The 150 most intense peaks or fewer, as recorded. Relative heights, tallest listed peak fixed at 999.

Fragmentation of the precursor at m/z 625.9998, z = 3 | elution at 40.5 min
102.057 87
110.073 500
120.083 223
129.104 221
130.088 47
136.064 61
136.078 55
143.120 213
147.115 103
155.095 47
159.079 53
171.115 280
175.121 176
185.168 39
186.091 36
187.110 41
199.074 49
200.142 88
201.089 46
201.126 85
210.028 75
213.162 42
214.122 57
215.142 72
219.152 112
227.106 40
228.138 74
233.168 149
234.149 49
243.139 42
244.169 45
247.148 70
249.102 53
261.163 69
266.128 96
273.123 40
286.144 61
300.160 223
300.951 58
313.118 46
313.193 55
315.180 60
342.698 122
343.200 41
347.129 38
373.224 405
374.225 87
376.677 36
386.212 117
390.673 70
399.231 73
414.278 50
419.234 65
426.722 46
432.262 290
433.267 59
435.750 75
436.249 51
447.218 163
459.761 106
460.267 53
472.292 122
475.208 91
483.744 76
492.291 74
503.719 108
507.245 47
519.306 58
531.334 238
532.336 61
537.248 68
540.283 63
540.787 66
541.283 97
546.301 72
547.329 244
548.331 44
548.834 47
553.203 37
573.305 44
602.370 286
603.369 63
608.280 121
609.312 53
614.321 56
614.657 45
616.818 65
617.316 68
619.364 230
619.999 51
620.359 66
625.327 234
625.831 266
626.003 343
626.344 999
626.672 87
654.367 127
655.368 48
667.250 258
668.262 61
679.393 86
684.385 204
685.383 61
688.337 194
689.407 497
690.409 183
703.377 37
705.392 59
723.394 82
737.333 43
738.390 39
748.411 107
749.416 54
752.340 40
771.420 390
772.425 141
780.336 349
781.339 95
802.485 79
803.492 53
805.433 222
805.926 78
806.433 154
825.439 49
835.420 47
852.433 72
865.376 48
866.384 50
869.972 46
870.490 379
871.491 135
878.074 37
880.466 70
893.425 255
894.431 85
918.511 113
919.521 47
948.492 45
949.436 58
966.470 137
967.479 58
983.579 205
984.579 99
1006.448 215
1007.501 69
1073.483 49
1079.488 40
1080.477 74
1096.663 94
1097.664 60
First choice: HQDGDNILIVSHGTTIR
Match probability: 99%
Modifications: none; Elemental formula: C79H130N26O27; Calculated mass: 1874.9599 Da; Precursor error: +9.4 ppm; Matched intensity: 31%; Backbone bonds with an ion: 11 of 16; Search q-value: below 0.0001; Precursor neutral mass: 1874.978 Da; Order taken from the database: D3-D5, G13-I16
Fragment assignments: immonium H (110.073), y1+ (175.121), b2-NH3+ (249.102), b2+ (266.128), y6++ (342.698), y6++ iso1 (343.200), y7++ (386.212), b7++ (390.673), y8++ (435.750), y8++ iso1 (436.249), b8++ (447.218), y4-H2O+ (472.292), y9++ (492.291), y5+ (547.329), y5+ iso1 (548.331), y10++ (548.834), b5+ (553.203), prec-H2O+++ (619.999), prec+++ (626.003), b6+ (667.250), y6+ (684.385), y6+ iso1 (685.383), a7+ (752.340), y7+ (771.420), y7+ iso1 (772.425), b7+ (780.336), b7+ iso1 (781.339), y16++ (869.972), y8+ (870.490), y8+ iso1 (871.491), b8+ (893.425), b8+ iso1 (894.431), y9+ (983.579), y9+ iso1 (984.579), y10+ (1096.663), y10+ iso1 (1097.664)

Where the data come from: Experimental condition: material: bacterial cells; medium: meat simulation medium; time: exponential growth phase. Protease for the digest: trypsin. Acquisition: HCD on Q Exactive HF-X.